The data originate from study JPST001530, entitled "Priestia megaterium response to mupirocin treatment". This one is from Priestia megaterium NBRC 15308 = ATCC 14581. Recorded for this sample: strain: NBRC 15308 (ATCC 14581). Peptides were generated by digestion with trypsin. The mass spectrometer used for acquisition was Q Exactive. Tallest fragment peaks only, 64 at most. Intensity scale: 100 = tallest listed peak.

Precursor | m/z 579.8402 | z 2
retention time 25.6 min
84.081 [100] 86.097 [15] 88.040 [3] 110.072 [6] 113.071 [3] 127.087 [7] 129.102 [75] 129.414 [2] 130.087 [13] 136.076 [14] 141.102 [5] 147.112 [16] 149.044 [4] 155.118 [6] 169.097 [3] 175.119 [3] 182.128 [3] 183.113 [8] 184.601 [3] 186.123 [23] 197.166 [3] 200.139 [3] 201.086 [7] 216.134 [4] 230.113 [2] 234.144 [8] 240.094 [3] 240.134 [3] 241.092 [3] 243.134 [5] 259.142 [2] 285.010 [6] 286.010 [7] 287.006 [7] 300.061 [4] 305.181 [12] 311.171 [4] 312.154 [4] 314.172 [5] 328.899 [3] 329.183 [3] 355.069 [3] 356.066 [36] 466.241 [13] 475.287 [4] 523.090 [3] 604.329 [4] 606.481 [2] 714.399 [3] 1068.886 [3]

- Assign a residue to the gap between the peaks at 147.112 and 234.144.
  Difference 87.032, in line with serine (S) (residue mass 87.032).

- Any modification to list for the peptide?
  No modification to report.

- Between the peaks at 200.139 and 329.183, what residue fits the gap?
  It works out to 129.044, which fits glutamate (E) (residue mass 129.043).

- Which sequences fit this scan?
  KAELIEAVASK - firm, 99%

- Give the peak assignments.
  147.112,y1+ +K
234.144,y2+ +S
305.181,y3+ +A
475.287,y5+ +AV
604.329,y6+ +E
200.139,b2+ +KA
329.183,b3+ +E
129.102,y1-H2O+
130.087,y1-NH3+
216.134,y2-H2O+
182.128,b2-H2O+
183.113,b2-NH3+
311.171,b3-H2O+
312.154,b3-NH3+
314.172,int. AEL
84.081,K-NH3 immonium
86.097,L/I immonium

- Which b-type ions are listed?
  b2 and b3.

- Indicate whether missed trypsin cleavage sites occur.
  Missed after K1; count 1.

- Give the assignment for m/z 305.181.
  m/z 305.181 = y3+; the last 3 residues (ASK), charge 1+.